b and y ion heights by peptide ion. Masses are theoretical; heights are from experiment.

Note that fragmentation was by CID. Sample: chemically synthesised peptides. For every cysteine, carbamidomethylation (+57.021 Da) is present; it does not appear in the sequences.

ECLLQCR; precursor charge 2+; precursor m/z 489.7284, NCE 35
175.119 | 4.5 y1+; 288.650 | 0.4 y4++; 290.081 | 6.0 b2+; 335.150 | 56.5 y2+;
345.192 | 4.1 y5++; 403.165 | 4.5 b3+; 425.207 | 2.0 y6++; 463.208 | 100.0 y3+;
516.249 | 2.9 b4+; 576.292 | 44.9 y4+; 644.307 | 2.0 b5+; 689.376 | 21.5 y5+;
804.338 | 0.6 b6+; 849.407 | 0.1 y6+

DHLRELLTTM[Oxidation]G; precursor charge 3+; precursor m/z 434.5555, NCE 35
127.050 | 0.2 b2++; 183.592 | 2.2 b3++; 223.075 | 22.7 y2+; 253.093 | 3.5 b2+;
324.122 | 5.1 y3+; 326.164 | 3.1 b5++; 366.177 | 2.2 b3+; 382.706 | 17.6 b6++;
425.170 | 26.0 y4+; 439.248 | 9.6 b7++; 489.772 | 15.8 b8++; 522.278 | 37.9 b4+;
525.287 | 3.5 y9++; 538.254 | 4.7 y5+; 540.296 | 82.7 b9++; 613.814 | 100.0 b10++;
651.321 | 2.6 b5+; 651.338 | 2.6 y6+; 764.405 | 1.8 b6+; 780.381 | 0.2 y7+;
877.489 | 1.8 b7+; 978.537 | 0.9 b8+; 1079.584 | 0.1 b9+

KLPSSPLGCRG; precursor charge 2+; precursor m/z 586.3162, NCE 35
232.140 | 0.3 y2+; 242.186 | 10.4 b2+; 257.155 | 0.1 b5++; 330.168 | 2.2 y6++;
339.239 | 0.8 b3+; 362.224 | 0.1 b7++; 373.684 | 3.1 y7++; 390.734 | 0.1 b8++;
392.171 | 1.1 y3+; 417.200 | 0.4 y8++; 426.271 | 0.9 b4+; 449.193 | 5.3 y4+;
465.727 | 87.2 y9++; 513.303 | 4.4 b5+; 522.269 | 35.2 y10++; 548.800 | 2.9 b10++;
562.277 | 2.1 y5+; 610.356 | 0.2 b6+; 659.329 | 22.1 y6+; 723.440 | 0.8 b7+;
746.361 | 11.0 y7+; 780.461 | 0.2 b8+; 833.393 | 7.8 y8+; 930.446 | 100.0 y9+;
940.492 | 0.4 b9+; 1043.530 | 8.2 y10+

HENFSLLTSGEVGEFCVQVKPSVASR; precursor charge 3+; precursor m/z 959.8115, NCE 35
267.109 | 0.4 b2+; 308.130 | 0.7 b5++; 333.188 | 2.6 y3+; 372.722 | 3.1 y7++;
381.152 | 3.1 b3+; 421.214 | 0.1 b7++; 422.256 | 0.3 y8++; 432.257 | 1.5 y4+;
471.738 | 1.3 b8++; 486.285 | 1.9 y9++; 515.254 | 0.6 b9++; 519.289 | 4.0 y5+;
528.220 | 9.3 b4+; 535.819 | 3.8 y10++; 543.764 | 1.0 b10++; 615.252 | 8.5 b5+;
616.341 | 86.4 y6+; 686.331 | 1.6 b13++; 689.369 | 16.1 y12++; 728.336 | 17.7 b6+;
744.436 | 41.9 y7+; 750.852 | 1.7 b14++; 753.890 | 4.0 y13++; 782.401 | 24.2 y14++;
824.386 | 10.0 b15++; 831.935 | 25.8 y15++; 841.420 | 33.8 b7+; 843.505 | 25.5 y8+;
896.457 | 12.5 y16++; 904.401 | 8.8 b16++; 924.967 | 33.6 y17++; 942.468 | 52.2 b8+;
968.483 | 10.3 y18++; 971.563 | 22.3 y9+; 1017.965 | 2.1 b18++; 1019.007 | 69.8 y19++;
1029.500 | 8.3 b9+; 1067.499 | 10.2 b19++; 1070.632 | 13.3 y10+; 1075.549 | 54.5 y20++;
1086.521 | 3.5 b10+; 1131.547 | 0.7 b20++; 1132.091 | 24.4 y21++; 1175.607 | 44.3 y22++;
1180.073 | 3.8 b21++; 1215.564 | 16.7 b11+; 1223.589 | 1.1 b22++; 1230.662 | 11.9 y11+;
1249.141 | 38.4 y23++; 1306.163 | 100.0 y24++; 1308.642 | 2.5 b24++; 1314.632 | 14.8 b12+;
1352.158 | 3.0 b25++; 1370.684 | 24.1 y25++; 1371.654 | 24.5 b13+; 1377.731 | 9.3 y12+;
1500.697 | 9.7 b14+; 1506.773 | 2.1 y13+; 1563.795 | 9.1 y14+; 1647.765 | 5.4 b15+;
1662.863 | 1.5 y15+; 1791.906 | 0.5 y16+; 1807.796 | 2.2 b16+; 1848.927 | 0.5 y17+;
1906.864 | 2.9 b17+; 1935.959 | 0.7 y18+

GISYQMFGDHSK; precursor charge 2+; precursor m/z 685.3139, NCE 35
234.145 | 5.7 y2+; 258.145 | 5.0 b3+; 345.664 | 0.6 y6++; 371.204 | 12.6 y3+;
411.184 | 0.8 y7++; 421.208 | 3.2 b4+; 475.213 | 3.6 y8++; 486.231 | 10.4 y4+;
543.252 | 37.6 y5+; 549.267 | 10.3 b5+; 556.745 | 21.3 y9++; 600.261 | 100.0 y10++;
612.261 | 2.3 b11++; 656.803 | 4.0 y11++; 680.307 | 0.1 b6+; 690.321 | 11.5 y6+;
821.361 | 62.9 y7+; 827.376 | 10.7 b7+; 884.397 | 1.4 b8+; 949.420 | 32.8 y8+;
999.424 | 9.1 b9+; 1112.483 | 11.8 y9+; 1136.483 | 13.9 b10+; 1199.515 | 19.9 y10+;
1223.515 | 6.5 b11+

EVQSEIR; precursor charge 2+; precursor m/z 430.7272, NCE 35
175.119 | 23.9 y1+; 229.118 | 11.5 b2+; 252.642 | 0.1 y4++; 288.203 | 91.5 y2+;
316.672 | 52.5 y5++; 357.177 | 6.4 b3+; 366.206 | 0.6 y6++; 417.246 | 23.7 y3+;
444.209 | 0.4 b4+; 504.278 | 100.0 y4+; 573.251 | 21.7 b5+; 632.336 | 24.7 y5+;
686.336 | 3.3 b6+; 731.405 | 1.1 y6+

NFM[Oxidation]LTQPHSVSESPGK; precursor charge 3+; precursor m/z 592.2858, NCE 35
204.134 | 0.2 y2+; 259.134 | 0.2 y5++; 262.119 | 7.4 b2+; 301.187 | 1.2 y3+;
352.185 | 0.1 y7++; 388.219 | 2.5 y4+; 395.701 | 0.2 y8++; 409.154 | 8.0 b3+;
464.230 | 3.8 y9++; 493.232 | 1.7 b8++; 512.757 | 23.4 y10++; 517.262 | 0.5 y5+;
522.238 | 4.5 b4+; 536.748 | 1.5 b9++; 576.786 | 15.4 y11++; 586.282 | 1.3 b10++;
604.294 | 2.0 y6+; 623.286 | 4.7 b5+; 627.310 | 33.5 y12++; 683.852 | 52.6 y13++;
703.362 | 1.1 y7+; 737.835 | 0.9 b13++; 751.344 | 4.5 b6+; 757.369 | 100.0 y14++;
786.362 | 0.4 b14++; 790.394 | 2.7 y8+; 814.872 | 0.6 b15++; 830.904 | 0.9 y15++;
848.397 | 0.1 b7+; 927.453 | 0.7 y9+; 985.456 | 0.1 b8+; 1024.506 | 3.8 y10+;
1072.488 | 0.1 b9+; 1152.564 | 0.2 y11+; 1253.612 | 0.2 y12+; 1387.631 | 0.1 b12+

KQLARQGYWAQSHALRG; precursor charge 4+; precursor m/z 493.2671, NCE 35
173.116 | 2.9 y3++; 185.112 | 2.5 y5+++; 214.122 | 3.1 y6+++; 221.145 | 0.4 b4++;
232.140 | 4.4 y2+; 242.485 | 3.1 b6+++; 257.161 | 3.7 b2+; 261.493 | 2.0 b7+++;
277.164 | 34.9 y5++; 280.488 | 0.8 y8+++; 299.195 | 5.9 b5++; 320.680 | 27.0 y6++;
342.514 | 3.9 y9+++; 345.224 | 31.0 y3+; 363.224 | 5.1 b6++; 370.245 | 5.6 b3+;
377.873 | 7.0 b9+++; 384.709 | 6.1 y7++; 401.552 | 7.5 b10+++; 416.262 | 100.0 y4+;
420.228 | 22.0 y8++; 441.282 | 7.6 b4+; 458.562 | 10.4 y12+++; 473.249 | 20.3 b12+++;
473.267 | 20.3 b8++; 513.267 | 32.9 y9++; 518.936 | 17.5 b13+++; 542.615 | 10.3 b14+++;
553.320 | 51.3 y5+; 566.307 | 36.3 b9++; 571.969 | 2.3 y15+++; 580.309 | 9.2 b15+++;
594.799 | 13.5 y10++; 597.383 | 12.6 b5+; 601.825 | 50.3 b10++; 623.310 | 12.6 y11++;
632.343 | 5.1 b16+++; 640.353 | 58.5 y6+; 665.854 | 50.0 b11++; 687.339 | 11.5 y12++;
709.370 | 25.0 b12++; 725.442 | 9.3 b6+; 765.390 | 3.6 y13++; 768.411 | 24.2 y7+;
782.463 | 3.0 b7+; 800.908 | 15.0 y14++; 813.418 | 1.9 b14++; 839.448 | 13.3 y8+;
857.450 | 4.0 y15++; 921.480 | 0.1 y16++; 945.526 | 1.5 b8+; 1025.528 | 2.5 y9+;
1131.606 | 0.5 b9+; 1188.591 | 0.5 y10+; 1202.643 | 2.0 b10+; 1245.612 | 0.1 y11+

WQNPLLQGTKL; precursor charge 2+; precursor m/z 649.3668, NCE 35
260.197 | 5.9 y2+; 273.666 | 0.1 y5++; 315.145 | 31.6 b2+; 330.208 | 0.1 y6++;
361.245 | 1.1 y3+; 386.750 | 0.1 y7++; 418.266 | 16.5 y4+; 429.188 | 16.1 b3+;
435.276 | 0.4 y8++; 492.298 | 2.3 y9++; 526.241 | 0.8 b4+; 546.325 | 14.3 y5+;
556.327 | 4.3 y10++; 583.819 | 1.4 b10++; 639.325 | 5.9 b5+; 659.409 | 8.5 y6+;
752.409 | 14.8 b6+; 772.493 | 1.6 y7+; 869.545 | 62.9 y8+; 880.468 | 12.9 b7+;
937.489 | 1.6 b8+; 983.588 | 100.0 y9+; 1038.537 | 11.9 b9+; 1111.647 | 3.2 y10+;
1166.632 | 0.3 b10+

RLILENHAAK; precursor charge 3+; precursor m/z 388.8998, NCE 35
147.113 | 30.3 y1+; 213.627 | 0.3 y4++; 248.684 | 1.1 b4++; 289.187 | 61.9 y3+;
313.205 | 0.5 b5++; 370.227 | 5.2 b6++; 383.277 | 21.6 b3+; 391.711 | 6.2 y7++;
426.246 | 40.0 y4+; 438.756 | 2.4 b7++; 448.253 | 3.5 y8++; 474.275 | 90.2 b8++;
496.361 | 100.0 b4+; 509.793 | 90.7 b9++; 540.289 | 63.1 y5+; 625.403 | 99.5 b5+;
669.331 | 39.1 y6+; 739.446 | 40.4 b6+; 782.416 | 8.2 y7+; 876.505 | 1.3 b7+;
895.500 | 2.2 y8+; 947.542 | 0.1 b8+; 1008.584 | 0.2 y9+; 1018.579 | 0.1 b9+

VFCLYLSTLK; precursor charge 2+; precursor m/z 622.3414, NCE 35
247.144 | 15.6 b2+; 260.197 | 1.5 y2+; 281.184 | 0.1 y5++; 361.245 | 11.9 y3+;
407.175 | 29.0 b3+; 419.258 | 0.1 y7++; 448.277 | 36.4 y4+; 499.273 | 42.8 y8++;
520.259 | 11.7 b4+; 561.361 | 23.4 y5+; 572.807 | 22.8 y9++; 683.322 | 12.4 b5+;
724.424 | 55.1 y6+; 796.406 | 25.3 b6+; 837.508 | 48.4 y7+; 883.438 | 7.1 b7+;
984.486 | 1.1 b8+; 997.539 | 100.0 y8+; 1097.570 | 1.8 b9+; 1144.607 | 3.6 y9+

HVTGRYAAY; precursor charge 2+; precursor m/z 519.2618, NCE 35
182.081 | 3.3 y1+; 237.135 | 37.9 b2+; 253.118 | 1.1 y2+; 276.156 | 4.7 b5++;
338.182 | 2.5 b3+; 350.674 | 0.1 y6++; 357.688 | 0.6 b6++; 393.206 | 9.8 b7++;
395.204 | 0.8 b4+; 428.725 | 27.8 b8++; 450.732 | 1.2 y8++; 487.219 | 1.6 y4+;
551.305 | 0.9 b5+; 643.320 | 1.0 y5+; 700.341 | 8.2 y6+; 714.368 | 0.5 b6+;
785.405 | 3.0 b7+; 801.389 | 100.0 y7+; 856.442 | 3.8 b8+; 900.457 | 14.2 y8+